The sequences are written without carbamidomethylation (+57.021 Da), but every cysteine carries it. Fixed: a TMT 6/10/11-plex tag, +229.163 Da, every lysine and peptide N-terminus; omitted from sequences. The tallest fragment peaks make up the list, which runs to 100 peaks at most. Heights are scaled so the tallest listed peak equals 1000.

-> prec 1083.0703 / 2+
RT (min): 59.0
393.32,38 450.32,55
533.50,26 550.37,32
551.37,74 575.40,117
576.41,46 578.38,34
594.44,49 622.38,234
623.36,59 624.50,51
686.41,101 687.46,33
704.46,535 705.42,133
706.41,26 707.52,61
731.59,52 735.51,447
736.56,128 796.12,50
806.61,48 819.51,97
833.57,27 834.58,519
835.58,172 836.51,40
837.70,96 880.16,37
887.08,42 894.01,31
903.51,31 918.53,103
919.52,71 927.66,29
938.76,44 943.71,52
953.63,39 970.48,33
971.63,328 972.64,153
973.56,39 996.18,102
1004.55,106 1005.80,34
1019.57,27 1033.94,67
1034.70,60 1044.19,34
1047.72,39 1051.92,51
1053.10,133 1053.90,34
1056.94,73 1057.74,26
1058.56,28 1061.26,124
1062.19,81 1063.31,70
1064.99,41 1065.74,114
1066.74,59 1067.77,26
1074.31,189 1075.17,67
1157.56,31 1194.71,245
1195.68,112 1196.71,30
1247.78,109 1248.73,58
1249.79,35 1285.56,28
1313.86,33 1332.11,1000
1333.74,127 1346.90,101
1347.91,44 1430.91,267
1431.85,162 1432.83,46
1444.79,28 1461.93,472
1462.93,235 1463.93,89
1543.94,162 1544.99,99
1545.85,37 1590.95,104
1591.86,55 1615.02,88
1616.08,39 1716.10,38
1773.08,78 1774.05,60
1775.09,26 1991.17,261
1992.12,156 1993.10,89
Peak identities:
y5: 575.40
y6: 704.46
y7: 819.51
y8: 918.53
y10: 1194.71
y12: 1430.91
y13: 1543.94
y14: 1615.02
y15: 1716.10
y16: 1773.08
y16 2+: 887.08
b1: 393.32
b2: 450.32
b3: 551.37
b4: 622.38
b5: 735.51
b6: 834.58
b7: 971.63
b9: 1247.78
b10: 1346.90
b11: 1461.93
b12: 1590.95
b16: 1991.17
b16 2+: 996.18
y6-H2O: 686.41
b3-H2O: 533.50
b7-H2O: 953.63
b11-NH3: 1444.79
a4: 594.44
a5: 707.52
a6: 806.61
a7: 943.71
prec-H2O 2+: 1074.31
y5 13C: 576.41
b4 13C: 623.36
y6 13C: 705.42
b5 13C: 736.56
b6 13C: 835.58
y8 13C: 919.52
b7 13C: 972.64
y10 13C: 1195.68
b9 13C: 1248.73
b10 13C: 1347.91
y12 13C: 1431.85
b11 13C: 1462.93
y13 13C: 1544.99
b12 13C: 1591.86
y14 13C: 1616.08
y16 13C: 1774.05
b16 13C: 1992.12
Ranked matches:
- YGTALVHLYVN(deam)ETLAN(deam)R - 0.99
Modifications: deamidation on N11 and deamidation on N16; Molecular formula: C95[13C]4H154N23[15N]O30; Error: -4.9 ppm; Explained intensity: 66%; Cleavages seen: 12 of 16; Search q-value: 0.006; Order not fixed by the main ion series: L8-Y9, T13-N16

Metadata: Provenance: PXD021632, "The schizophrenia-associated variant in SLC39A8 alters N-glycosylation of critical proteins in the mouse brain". Sample conditions: organism: Mus musculus; material: cerebral cortex; time: adult; extract: N-glycopeptides (HILIC and multi-lectin enrichment, PNGase F deglycosylated); fraction: 8. The proteins underwent trypsin digestion. Fragmentation by CID; spectra measured on Orbitrap Fusion Lumos. Low-resolution MS/MS; allow 0.5 m/z on fragment masses.